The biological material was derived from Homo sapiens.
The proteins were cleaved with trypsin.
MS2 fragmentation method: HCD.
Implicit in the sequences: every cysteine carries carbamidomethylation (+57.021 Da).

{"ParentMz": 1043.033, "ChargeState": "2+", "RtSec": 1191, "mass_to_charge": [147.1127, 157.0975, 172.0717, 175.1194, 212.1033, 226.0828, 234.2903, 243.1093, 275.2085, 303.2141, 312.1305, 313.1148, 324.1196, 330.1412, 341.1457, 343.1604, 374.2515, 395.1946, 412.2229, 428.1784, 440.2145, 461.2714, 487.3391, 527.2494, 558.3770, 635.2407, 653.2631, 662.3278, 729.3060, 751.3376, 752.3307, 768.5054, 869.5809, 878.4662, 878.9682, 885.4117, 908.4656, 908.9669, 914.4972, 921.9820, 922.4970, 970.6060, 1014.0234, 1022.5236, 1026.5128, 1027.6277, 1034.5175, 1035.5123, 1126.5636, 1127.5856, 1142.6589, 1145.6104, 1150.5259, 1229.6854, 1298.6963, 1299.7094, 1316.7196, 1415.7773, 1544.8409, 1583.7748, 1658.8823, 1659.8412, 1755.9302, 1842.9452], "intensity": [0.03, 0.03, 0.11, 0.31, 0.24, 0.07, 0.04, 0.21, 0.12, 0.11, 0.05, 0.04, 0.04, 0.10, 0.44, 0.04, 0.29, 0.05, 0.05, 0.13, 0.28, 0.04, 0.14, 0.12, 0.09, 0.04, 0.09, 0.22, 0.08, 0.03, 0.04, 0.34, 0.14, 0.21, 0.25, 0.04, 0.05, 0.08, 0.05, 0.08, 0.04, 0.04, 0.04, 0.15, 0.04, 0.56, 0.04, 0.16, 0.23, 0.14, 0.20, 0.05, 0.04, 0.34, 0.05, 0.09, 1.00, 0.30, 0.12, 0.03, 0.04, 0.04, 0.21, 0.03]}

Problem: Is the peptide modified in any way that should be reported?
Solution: The answer is no.

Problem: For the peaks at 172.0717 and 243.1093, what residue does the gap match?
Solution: The separation is 71.0376, consistent with alanine (A) at residue mass 71.0371.

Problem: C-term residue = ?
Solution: Arginine [R].

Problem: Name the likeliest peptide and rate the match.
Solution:
1. NGASPNEVSSDGTTPLAIAKR (prob. 99%)

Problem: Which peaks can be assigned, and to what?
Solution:
y1 +R	175.1194
y2 +K	303.2141
y3 +A	374.2515
y4 +I	487.3391
y5 +A	558.3770
y7 +PL	768.5054
y9 +TT	970.6060
y10 +G	1027.6277
y11 +D	1142.6589
y12 +S	1229.6854
y13 +S	1316.7196
y14 +V	1415.7773
y15 +E	1544.8409
y16 +N	1658.8823
y17 +P	1755.9302
y17(2+)	878.4662
y18 +S	1842.9452
y18(2+)	921.9820
b2 +NG	172.0717
b3 +A	243.1093
b4 +S	330.1412
b3-NH3	226.0828
b4-H2O	312.1305
b4-NH3	313.1148
b8-H2O	751.3376
precursor-NH3(2+)	1034.5175
int. PN	212.1033
int. PNE	341.1457
int. NEV	343.1604
int. SPNE	428.1784
int. PNEV	440.2145
int. PNEVS	527.2494
y17(2+) isotope	878.9682

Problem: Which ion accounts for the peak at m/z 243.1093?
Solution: m/z 243.1093 is b3: the first 3 residues (NGA), charge 1+.